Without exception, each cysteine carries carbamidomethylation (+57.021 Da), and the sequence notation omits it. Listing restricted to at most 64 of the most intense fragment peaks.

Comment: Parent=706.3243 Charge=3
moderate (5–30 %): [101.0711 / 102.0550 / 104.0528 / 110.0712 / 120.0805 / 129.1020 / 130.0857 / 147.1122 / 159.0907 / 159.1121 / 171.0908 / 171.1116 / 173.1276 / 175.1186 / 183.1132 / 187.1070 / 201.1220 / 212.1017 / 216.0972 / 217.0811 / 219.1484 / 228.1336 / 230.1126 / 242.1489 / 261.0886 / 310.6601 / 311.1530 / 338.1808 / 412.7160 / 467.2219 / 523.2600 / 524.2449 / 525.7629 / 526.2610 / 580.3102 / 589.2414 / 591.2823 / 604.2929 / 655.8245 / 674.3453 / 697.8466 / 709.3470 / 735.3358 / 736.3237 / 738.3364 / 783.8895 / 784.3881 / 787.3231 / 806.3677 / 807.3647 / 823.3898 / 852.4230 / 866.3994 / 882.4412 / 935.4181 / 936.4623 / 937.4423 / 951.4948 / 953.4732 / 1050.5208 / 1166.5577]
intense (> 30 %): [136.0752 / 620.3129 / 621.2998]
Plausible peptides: {"SELHIENLNMEADPGQYR as its M+1 isotope": "medium", "SELHIENLNMEADPGQ[+0.9840]YR": "very low"}
Either deamidation, or the instrument picked a heavier isotope.
Measured neutral mass: 2115.951 Da (M+1 peak)
Annotation under the best match:
- 101.0711: Q immonium
- 102.0550: E immonium
- 104.0528: M immonium
- 110.0712: H immonium
- 136.0752: Y immonium
- 175.1186: y1
- 217.0811: b2
- 228.1336: int NL
- 261.0886: int ME
- 310.6601: y5^2
- 338.1808: y2
- 467.2219: b4
- 523.2600: y4
- 525.7629: b9^2
- 526.2610: b9^2 iso1
- 580.3102: b5
- 591.2823: b10^2
- 620.3129: y5
- 709.3470: b6
- 735.3358: y6
- 806.3677: y7
- 807.3647: y7 iso1
- 823.3898: b7
- 935.4181: y8
- 1050.5208: b9

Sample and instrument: The sample comes from Homo sapiens. Experimental condition: material: cells; treatment: bait: FLAG-S-USP46; extract: tandem affinity purification (anti-FLAG then S-protein). Protease used: trypsin. Fragmentation: HCD; instrument: Q Exactive.